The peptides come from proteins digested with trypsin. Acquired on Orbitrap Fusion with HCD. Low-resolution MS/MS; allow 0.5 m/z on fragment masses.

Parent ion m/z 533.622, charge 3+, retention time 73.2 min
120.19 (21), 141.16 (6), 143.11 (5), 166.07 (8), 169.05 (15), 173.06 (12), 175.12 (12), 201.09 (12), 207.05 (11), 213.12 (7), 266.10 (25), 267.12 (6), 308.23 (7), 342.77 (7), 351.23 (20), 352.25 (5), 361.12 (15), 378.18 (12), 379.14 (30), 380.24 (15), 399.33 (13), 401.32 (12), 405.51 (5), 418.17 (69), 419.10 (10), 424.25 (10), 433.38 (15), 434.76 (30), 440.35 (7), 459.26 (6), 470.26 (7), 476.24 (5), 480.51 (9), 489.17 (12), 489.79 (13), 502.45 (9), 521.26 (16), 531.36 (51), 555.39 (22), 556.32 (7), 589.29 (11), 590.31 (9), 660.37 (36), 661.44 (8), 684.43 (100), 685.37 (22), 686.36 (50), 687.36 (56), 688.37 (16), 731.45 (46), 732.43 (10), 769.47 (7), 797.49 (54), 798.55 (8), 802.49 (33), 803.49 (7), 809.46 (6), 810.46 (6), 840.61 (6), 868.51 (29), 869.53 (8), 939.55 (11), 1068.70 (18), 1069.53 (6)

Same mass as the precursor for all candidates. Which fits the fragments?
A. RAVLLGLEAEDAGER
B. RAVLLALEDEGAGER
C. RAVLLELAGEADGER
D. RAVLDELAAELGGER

D fits best. The b and y ion matches total 4 for A, 7 for B, 7 for C and 21 for D.

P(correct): 0.99
Explained peaks: {"b_6+": 684.43, "y_4+": 418.17, "b_7+": 797.49, "y_5+": 531.36, "y_13++": 686.36, "y_7+": 731.45, "y_6+": 660.37, "y_8+": 802.49, "b_8++": 434.76, "b_8+": 868.51, "b_6+ isotope": 685.37, "b_5+": 555.39, "b_10+": 1068.70, "y_3+": 361.12, "b_7++": 399.33, "y_1+": 175.12, "b_9+": 939.55, "y_4+ isotope": 419.10, "y_7+ isotope": 732.43, "b_7+ isotope": 798.55, "b_8+ isotope": 869.53, "y_6+ isotope": 661.44, "b_5+ isotope": 556.32, "b_6++": 342.77, "b_9++": 470.26, "y_8+ isotope": 803.49, "b_4+": 440.35, "b_10+ isotope": 1069.53}